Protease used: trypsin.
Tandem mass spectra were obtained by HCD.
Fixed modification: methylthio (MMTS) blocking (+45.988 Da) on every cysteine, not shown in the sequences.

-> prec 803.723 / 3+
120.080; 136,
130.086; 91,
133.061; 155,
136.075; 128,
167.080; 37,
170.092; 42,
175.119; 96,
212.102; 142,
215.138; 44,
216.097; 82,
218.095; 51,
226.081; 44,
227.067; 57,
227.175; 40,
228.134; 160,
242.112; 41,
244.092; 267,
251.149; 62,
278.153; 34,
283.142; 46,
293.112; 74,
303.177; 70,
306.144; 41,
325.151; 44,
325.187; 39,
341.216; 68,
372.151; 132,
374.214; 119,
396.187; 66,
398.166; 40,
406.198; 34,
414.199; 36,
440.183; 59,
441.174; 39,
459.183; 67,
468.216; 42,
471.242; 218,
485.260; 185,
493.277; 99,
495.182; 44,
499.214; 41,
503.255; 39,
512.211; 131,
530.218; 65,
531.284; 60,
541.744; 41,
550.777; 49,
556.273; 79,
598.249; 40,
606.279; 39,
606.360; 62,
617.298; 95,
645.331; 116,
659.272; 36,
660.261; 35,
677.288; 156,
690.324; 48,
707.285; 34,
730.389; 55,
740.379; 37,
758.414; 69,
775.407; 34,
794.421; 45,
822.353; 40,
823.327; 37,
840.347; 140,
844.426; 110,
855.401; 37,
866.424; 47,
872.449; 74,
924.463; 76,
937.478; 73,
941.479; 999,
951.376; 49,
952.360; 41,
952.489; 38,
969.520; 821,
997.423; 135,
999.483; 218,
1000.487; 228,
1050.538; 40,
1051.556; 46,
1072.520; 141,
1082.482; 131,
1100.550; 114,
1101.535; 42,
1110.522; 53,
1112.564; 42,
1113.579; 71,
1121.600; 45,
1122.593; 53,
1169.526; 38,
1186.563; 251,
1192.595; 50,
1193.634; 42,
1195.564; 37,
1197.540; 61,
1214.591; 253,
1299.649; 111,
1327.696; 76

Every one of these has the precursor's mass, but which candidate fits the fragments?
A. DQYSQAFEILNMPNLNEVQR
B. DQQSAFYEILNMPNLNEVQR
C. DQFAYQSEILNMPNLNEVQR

DQQSAFYEILNMPNLNEVQR (B).

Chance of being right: 0.99
Fragment assignments: 175.12 = y1; 303.18 = y2; 531.28 = y4; 645.33 = y5; 758.41 = y6; 872.45 = y7; 969.52 = y8; 485.26 = y8^2+; 1100.55 = y9; 550.78 = y9^2+; 1214.59 = y10; 244.09 = b2; 372.15 = b3; 459.18 = b4; 530.22 = b5; 677.29 = b6; 840.35 = b7; 1082.48 = b9; 1195.56 = b10; 952.49 = y8-NH3; 226.08 = b2-H2O; 227.07 = b2-NH3; 441.17 = b4-H2O; 512.21 = b5-H2O; 659.27 = b6-H2O; 660.26 = b6-NH3; 823.33 = b7-NH3; 951.38 = b8-H2O; 952.36 = b8-NH3; 216.10 = a2; 212.10 = int PN; 227.18 = int IL; 228.13 = int LN; 293.11 = int YE; 306.14 = int SAF; 325.19 = int PNL; 341.22 = int ILN; 406.20 = int YEI; 440.18 = int FYE; 120.08 = immonium F; 136.08 = immonium Y